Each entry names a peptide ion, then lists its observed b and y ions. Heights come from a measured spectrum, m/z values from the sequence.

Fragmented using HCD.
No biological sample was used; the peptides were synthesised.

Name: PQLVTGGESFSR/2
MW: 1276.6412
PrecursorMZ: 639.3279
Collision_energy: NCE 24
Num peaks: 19
175.119 2 y1
226.119 100 b2
262.151 2 y2
339.203 70 b3
409.219 2 y3
420.696 1 y8^2
438.271 46 b4
496.251 7 y4
539.319 13 b5
590.801 10 y11^2
596.340 3 b6
625.294 3 y5
682.315 10 y6
739.337 39 y7
782.404 2 b8
840.385 87 y8
939.453 55 y9
1052.537 75 y10
1180.596 5 y11

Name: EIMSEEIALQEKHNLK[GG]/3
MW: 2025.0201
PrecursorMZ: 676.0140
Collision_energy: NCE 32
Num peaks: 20
243.134 78 b2
261.156 100 y1
374.174 6 b3
374.240 43 y2
488.283 20 y3
562.315 12 y8^2
590.249 10 b5
597.833 43 y9^2
625.342 56 y4
654.375 43 y10^2
718.896 31 y11^2
753.437 38 y5
783.418 26 y12^2
826.934 100 y13^2
882.479 48 y6
892.454 47 y14^2
1010.538 46 y7
1123.622 45 y8
1194.659 58 y9
1307.743 11 y10

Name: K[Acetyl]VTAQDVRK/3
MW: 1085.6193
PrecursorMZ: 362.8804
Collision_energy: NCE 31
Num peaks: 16
147.113 14 y1
201.645 58 y3^2
259.158 5 y4^2
270.181 47 b2
303.214 27 y2
323.188 21 y5^2
358.706 46 y6^2
371.229 47 b3
402.282 100 y3
409.230 56 y7^2
442.266 10 b4
458.764 9 y8^2
517.309 56 y4
645.368 47 y5
716.405 32 y6
817.453 15 y7

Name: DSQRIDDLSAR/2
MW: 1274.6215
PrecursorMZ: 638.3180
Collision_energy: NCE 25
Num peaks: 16
175.119 9 y1
246.156 1 y2
333.188 2 y3
446.272 62 y4
487.226 2 b4
537.289 2 y9^2
561.299 21 y5
580.805 100 y10^2
600.310 2 b5
676.326 5 y6
715.337 19 b6
789.410 5 y7
830.364 45 b7
943.448 3 b8
1030.480 3 b9
1101.517 4 b10

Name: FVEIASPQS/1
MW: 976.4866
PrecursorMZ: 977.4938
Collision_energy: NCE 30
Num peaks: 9
234.108 12 y2
247.144 21 b2
331.161 100 y3
376.187 41 b3
418.193 24 y4
489.271 9 b4
560.308 6 b5
602.314 4 y6
647.340 4 b6

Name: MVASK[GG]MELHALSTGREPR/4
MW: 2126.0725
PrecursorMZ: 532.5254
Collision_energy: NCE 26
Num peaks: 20
175.119 2 y1
231.116 15 b2
272.172 10 y2
302.153 3 b3
375.204 2 y10^3
401.214 2 y3
412.898 2 y11^3
458.254 2 y8^2
493.773 4 y9^2
499.593 3 y13^3
562.302 4 y10^2
580.305 8 y14^3
609.316 18 y15^3
618.844 3 y11^2
632.995 100 y16^3
663.339 1 b11^2
666.018 18 y17^3
683.365 7 y12^2
748.886 12 y13^2
869.954 2 y14^2

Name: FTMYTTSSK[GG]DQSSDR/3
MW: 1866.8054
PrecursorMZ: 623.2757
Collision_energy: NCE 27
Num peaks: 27
175.119 12 y1
249.123 73 b2
290.146 4 y2
377.178 19 y3
380.164 7 b3
464.210 46 y4
475.220 13 y7^2
518.736 23 y8^2
543.227 4 b4
562.252 37 y9^2
581.266 1 b9^2
592.269 34 y5
612.776 52 y10^2
644.275 3 b5
663.300 94 y11^2
707.295 64 y6
744.832 100 y12^2
745.323 52 b6
810.352 95 y13^2
832.355 3 b7
860.876 33 y14^2
949.433 19 y7
1036.465 27 y8
1123.497 36 y9
1224.545 23 y10
1325.593 15 y11
1488.656 3 y12

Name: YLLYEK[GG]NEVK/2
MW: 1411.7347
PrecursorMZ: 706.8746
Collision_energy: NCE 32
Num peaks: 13
147.113 13 y1
246.181 11 y2
277.155 100 b2
390.239 15 b3
489.267 18 y4
512.259 11 y7^2
568.801 15 y8^2
625.343 5 y9^2
731.405 31 y5
860.447 51 y6
1023.511 93 y7
1136.595 87 y8
1249.679 6 y9